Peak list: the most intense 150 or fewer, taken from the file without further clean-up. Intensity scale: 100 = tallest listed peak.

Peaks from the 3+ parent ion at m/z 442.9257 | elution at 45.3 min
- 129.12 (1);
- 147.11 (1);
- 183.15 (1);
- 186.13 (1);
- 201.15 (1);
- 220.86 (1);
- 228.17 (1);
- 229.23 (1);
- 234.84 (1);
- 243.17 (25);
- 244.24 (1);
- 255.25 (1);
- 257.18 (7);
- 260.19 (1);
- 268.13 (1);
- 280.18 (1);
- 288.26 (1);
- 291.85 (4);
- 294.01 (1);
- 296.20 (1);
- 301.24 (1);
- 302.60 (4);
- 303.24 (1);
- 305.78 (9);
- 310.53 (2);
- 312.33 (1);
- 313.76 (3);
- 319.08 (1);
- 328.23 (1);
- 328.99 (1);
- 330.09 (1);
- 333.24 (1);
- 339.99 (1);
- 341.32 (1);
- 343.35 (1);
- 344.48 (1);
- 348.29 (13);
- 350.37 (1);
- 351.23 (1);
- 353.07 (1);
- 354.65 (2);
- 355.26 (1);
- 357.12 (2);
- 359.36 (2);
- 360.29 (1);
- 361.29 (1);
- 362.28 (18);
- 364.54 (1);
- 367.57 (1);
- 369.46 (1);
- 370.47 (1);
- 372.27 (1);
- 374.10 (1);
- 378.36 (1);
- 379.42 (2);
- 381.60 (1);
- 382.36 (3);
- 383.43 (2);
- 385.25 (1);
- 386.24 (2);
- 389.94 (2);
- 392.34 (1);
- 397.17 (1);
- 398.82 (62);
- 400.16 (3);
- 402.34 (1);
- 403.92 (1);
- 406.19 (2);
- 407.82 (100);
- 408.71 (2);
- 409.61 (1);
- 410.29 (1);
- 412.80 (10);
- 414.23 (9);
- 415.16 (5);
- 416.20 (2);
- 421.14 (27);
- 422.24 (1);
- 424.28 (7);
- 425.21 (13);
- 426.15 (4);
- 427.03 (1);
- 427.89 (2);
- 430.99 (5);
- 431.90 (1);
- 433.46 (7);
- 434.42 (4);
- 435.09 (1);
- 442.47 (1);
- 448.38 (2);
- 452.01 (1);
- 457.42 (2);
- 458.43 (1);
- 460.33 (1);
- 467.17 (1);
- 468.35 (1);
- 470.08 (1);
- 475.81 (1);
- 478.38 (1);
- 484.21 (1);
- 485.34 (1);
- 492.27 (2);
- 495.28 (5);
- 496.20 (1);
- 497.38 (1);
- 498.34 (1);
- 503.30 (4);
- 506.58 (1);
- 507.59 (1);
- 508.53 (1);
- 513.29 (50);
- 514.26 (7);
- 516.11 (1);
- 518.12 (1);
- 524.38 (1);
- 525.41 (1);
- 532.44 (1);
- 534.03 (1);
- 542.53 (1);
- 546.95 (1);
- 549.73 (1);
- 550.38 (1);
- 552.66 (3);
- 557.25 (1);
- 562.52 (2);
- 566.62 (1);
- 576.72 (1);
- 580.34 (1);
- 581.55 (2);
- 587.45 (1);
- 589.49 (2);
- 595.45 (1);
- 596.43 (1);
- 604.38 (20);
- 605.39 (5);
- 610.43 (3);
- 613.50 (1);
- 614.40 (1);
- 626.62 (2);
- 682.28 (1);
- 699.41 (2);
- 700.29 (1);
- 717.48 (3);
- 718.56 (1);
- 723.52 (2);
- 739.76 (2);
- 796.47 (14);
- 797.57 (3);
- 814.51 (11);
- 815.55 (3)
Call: GKDIVPLTENIK
Assignment confidence: 0.99
Lower-ranked matches: none found
Theoretical neutral mass: 1325.7555 Da; Error: -0.1 ppm; Explained intensity: 61%; Observed mass: 1325.755 Da
Peak annotations: 243.17 = y2-NH3, 257.18 = b5^2, 305.78 = b6^2, 362.28 = b7^2, 398.82 = y7-H2O^2, 407.82 = y7^2, 412.80 = b8^2, 414.23 = b4, 495.28 = b5-H2O, 496.20 = b5-H2O isotope, 503.30 = y4, 513.29 = b5, 514.26 = b5 isotope, 604.38 = y5, 605.39 = y5 isotope, 610.43 = b6, 717.48 = y6, 718.56 = y6 isotope, 796.47 = y7-H2O or a8, 814.51 = y7, 815.55 = y7 isotope

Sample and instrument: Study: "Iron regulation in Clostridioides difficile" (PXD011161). Source species: Clostridioides difficile 050-P50-2011. Experimental condition: material: cells (cytoplasmic proteome); genotype: wild type; treatment: high iron; dose: 15 µM iron; time: exponential growth phase; medium: Clostridium difficile minimal medium (CDMM). Enzymatic digestion was performed using trypsin. Which instrument and fragmentation? LTQ Orbitrap Elite and CID. Fragment m/z values are accurate only to about 0.5.